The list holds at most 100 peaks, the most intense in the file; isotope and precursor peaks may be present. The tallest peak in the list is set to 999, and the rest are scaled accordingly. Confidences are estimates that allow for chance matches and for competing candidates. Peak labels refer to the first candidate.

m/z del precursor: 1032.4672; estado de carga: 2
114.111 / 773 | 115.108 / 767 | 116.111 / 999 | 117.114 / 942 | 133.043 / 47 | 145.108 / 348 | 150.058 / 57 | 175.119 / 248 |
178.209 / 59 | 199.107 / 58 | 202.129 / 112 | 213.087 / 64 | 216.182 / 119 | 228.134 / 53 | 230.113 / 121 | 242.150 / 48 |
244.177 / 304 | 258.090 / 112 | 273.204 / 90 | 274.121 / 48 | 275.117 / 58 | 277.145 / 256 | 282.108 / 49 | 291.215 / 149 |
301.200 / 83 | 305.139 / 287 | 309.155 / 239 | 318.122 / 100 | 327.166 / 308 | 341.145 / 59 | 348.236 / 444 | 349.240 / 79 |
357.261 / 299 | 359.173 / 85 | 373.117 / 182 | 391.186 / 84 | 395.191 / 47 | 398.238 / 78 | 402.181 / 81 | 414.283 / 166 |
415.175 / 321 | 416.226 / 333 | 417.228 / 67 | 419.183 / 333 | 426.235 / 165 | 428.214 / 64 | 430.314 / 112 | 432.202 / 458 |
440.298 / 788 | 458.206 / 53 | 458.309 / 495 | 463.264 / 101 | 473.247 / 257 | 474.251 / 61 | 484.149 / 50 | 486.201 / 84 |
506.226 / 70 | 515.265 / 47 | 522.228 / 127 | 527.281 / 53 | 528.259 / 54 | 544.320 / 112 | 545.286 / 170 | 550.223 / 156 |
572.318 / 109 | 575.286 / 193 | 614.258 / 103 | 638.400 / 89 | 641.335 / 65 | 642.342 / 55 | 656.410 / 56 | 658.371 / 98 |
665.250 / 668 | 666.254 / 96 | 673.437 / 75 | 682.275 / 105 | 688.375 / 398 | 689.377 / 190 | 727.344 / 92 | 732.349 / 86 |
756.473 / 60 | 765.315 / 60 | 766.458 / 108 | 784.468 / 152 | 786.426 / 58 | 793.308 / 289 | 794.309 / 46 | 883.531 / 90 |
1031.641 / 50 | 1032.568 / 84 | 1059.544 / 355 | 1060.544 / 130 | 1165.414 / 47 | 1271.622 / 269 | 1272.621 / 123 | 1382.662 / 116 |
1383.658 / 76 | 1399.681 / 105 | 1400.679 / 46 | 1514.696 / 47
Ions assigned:
175.119	y1
432.202	y3
545.286	y4
658.371	y5
786.426	y6
1059.544	y8
1271.622	y10
1399.681	y11
1514.696	y12
305.139	b1
419.183	b2
550.223	b3
665.250	b4
793.308	b5
1165.414	b8
318.122	y2-NH3
415.175	y3-NH3
528.259	y4-NH3
1382.662	y11-NH3
277.145	a1
391.186	a2
522.228	a3
765.315	a5
341.145	DQP internal
373.117	PDC[Carbamidomethyl] internal
402.181	C[Carbamidomethyl]IQ internal
486.201	PDC[Carbamidomethyl]I internal
515.265	C[Carbamidomethyl]IQL internal
614.258	PDC[Carbamidomethyl]IQ internal
727.344	PDC[Carbamidomethyl]IQL internal
133.043	imm. C(cam)
145.108	intact tag
114.111	reporter
115.108	reporter
116.111	reporter
117.114	reporter
666.254	b4+i
794.309	b5+i
1060.544	y8+i
1272.621	y10+i
1383.658	y11-NH3+i
1400.679	y11+i
Top hit: [iTRAQ4plex]-C[Carbamidomethyl]NMDQPDC[Carbamidomethyl]IQLLPC[Carbamidomethyl]R
ID confidence: high, 99%
Mods: an iTRAQ 4-plex tag on the N-terminus, carbamidomethylation on C1, carbamidomethylation on C8 and carbamidomethylation on C14
Chemical formula: C80[13C]3H138N25[15N]O27S4
Error: +1.0 ppm
Protein match: Fascin-3 (Fscn3, Q9QXW4)
Residues: 409-423
Precursor neutral mass: 2062.920 Da
Residues the ladder does not order: P6-D7, P13-C14

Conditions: Origin (species): Mus musculus. Conditions of this sample: material: sperm; itraq mix: Cmtm4 knockout and wild type. Digestion of the proteins employed trypsin. Tandem mass spectra were obtained on Q Exactive.